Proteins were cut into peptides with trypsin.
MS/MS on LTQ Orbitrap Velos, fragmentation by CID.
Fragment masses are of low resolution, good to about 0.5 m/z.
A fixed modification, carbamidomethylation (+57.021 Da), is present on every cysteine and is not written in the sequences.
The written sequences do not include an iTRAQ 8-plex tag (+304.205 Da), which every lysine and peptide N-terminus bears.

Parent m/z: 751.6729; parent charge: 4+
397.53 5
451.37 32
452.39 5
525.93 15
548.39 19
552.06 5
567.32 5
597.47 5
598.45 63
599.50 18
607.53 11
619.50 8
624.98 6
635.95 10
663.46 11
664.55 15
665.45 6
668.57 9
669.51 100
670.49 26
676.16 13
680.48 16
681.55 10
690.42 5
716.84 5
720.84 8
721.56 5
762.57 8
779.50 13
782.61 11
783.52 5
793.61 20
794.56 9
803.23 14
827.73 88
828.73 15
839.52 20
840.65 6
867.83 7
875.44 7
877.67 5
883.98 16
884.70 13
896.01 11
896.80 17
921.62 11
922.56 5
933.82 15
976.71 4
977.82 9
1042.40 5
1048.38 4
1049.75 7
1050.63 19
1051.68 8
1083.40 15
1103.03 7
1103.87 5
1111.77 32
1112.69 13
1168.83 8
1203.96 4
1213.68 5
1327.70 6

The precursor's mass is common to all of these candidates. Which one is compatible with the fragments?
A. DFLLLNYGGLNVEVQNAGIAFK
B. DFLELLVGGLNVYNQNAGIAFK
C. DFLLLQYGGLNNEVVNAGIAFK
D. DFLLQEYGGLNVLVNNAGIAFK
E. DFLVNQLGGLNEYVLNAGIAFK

Answer: D
Matches (b and y ions) = 10 for A, 8 for B, 11 for C, 18 for D and 9 for E.

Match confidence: almost certain, 99%
Matched peaks:
y1	451.37
y2	598.45
y3	669.51
y4	782.61
y9²⁺	619.50
y10²⁺	676.16
y14²⁺	867.83
y15²⁺	896.01
y16²⁺	977.82
y17²⁺	1042.40
b2	567.32
b3	680.48
b4	793.61
b5	921.62
b6	1050.63
b6²⁺	525.93
b7	1213.68
b7²⁺	607.53
b8²⁺	635.95
b9	1327.70
b9²⁺	664.55
b12²⁺	827.73
b13²⁺	883.98
b14²⁺	933.82
b17²⁺	1083.40
b18²⁺	1111.77
b20²⁺	1203.96
y1 isotope	452.39
y2 isotope	599.50
y3 isotope	670.49
y4 isotope	783.52
b4 isotope	794.56
b5 isotope	922.56
b6 isotope	1051.68